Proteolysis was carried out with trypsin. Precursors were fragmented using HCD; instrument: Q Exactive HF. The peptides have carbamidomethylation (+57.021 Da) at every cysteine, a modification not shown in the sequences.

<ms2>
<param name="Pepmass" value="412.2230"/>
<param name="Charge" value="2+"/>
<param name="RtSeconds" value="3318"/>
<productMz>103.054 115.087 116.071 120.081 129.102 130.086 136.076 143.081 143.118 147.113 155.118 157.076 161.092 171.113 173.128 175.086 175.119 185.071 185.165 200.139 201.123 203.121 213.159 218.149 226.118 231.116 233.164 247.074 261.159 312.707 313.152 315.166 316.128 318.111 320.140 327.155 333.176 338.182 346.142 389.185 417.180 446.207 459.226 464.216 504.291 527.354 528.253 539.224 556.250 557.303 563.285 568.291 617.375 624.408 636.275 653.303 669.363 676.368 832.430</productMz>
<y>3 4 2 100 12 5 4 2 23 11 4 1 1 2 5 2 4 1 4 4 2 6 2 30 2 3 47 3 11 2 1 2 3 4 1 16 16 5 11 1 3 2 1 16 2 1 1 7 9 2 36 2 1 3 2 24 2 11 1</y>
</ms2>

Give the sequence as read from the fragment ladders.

The precursor ion at m/z 412.2230 carries charge 2+, so its neutral mass is 822.431 Da.

y ladder, starting at 19.018 for water plus a proton, read from the C-terminus:
y1 147.113: +128.095 = K
y2 218.149: +71.036 = A
y3 333.176: +115.027 = D
y4 464.216: +131.040 = M
y5 563.285: +99.069 = V
y6 676.368: +113.083 = L/I
MH+ exceeds the last y ion by 147.07, corresponding to F

This spectrum was matched to FLVMDAK, which has a computed mass of 822.431 Da. Telling L from I takes more than these masses.

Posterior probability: 99%
Peak assignments:
- 120.081: imm. F
- 233.164: a2
- 563.285: y5
- 218.149: y2
- 464.216: y4
- 333.176: y3
- 129.102: y1-H2O
- 346.142: int VMD
- 147.113: y1
- 261.159: b2
- 676.368: y6
- 203.121: int VM-CO
- 130.086: y1-NH3
- 185.165: int LV-CO
- 200.139: y2-H2O
- 318.111: int MDA
- 247.074: int MD
- 231.116: int VM
- 417.180: int VMDA
- 213.159: int LV
- 315.166: y3-H2O
- 201.123: y2-NH3
- 446.207: y4-H2O
- 459.226: int LVMD